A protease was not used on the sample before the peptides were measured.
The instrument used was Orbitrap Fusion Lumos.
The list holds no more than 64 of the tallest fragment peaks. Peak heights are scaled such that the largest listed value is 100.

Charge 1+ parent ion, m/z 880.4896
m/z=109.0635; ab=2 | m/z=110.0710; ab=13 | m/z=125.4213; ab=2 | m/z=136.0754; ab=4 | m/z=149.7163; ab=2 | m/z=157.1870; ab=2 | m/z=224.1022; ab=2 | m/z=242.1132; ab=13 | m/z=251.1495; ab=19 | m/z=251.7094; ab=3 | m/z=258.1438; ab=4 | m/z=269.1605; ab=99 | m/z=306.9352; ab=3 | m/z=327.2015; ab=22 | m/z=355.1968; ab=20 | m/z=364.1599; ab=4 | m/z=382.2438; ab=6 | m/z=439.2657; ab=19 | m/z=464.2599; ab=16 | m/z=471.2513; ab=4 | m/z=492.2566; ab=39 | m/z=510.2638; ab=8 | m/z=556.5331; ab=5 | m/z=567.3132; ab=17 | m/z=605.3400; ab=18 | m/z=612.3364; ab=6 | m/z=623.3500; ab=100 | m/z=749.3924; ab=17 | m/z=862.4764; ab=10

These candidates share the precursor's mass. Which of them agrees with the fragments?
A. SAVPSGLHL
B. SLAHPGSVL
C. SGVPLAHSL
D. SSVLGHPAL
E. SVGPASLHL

Option A: SAVPSGLHL. Matched b and y ions: 8 for A, 1 for B, 1 for C, 1 for D and 4 for E.

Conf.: very strong, 99%
Peaks accounted for: 110.0710 = immonium H; 224.1022 = PSG-H2O internal; 242.1132 = PSG internal; 251.1495 = y2-H2O; 258.1438 = b3; 269.1605 = y2; 327.2015 = a4; 355.1968 = b4; 382.2438 = y3; 439.2657 = y4; 492.2566 = PSGLH internal; 605.3400 = y6-H2O; 612.3364 = b7; 623.3500 = y6; 749.3924 = b8; 862.4764 = precursor-H2O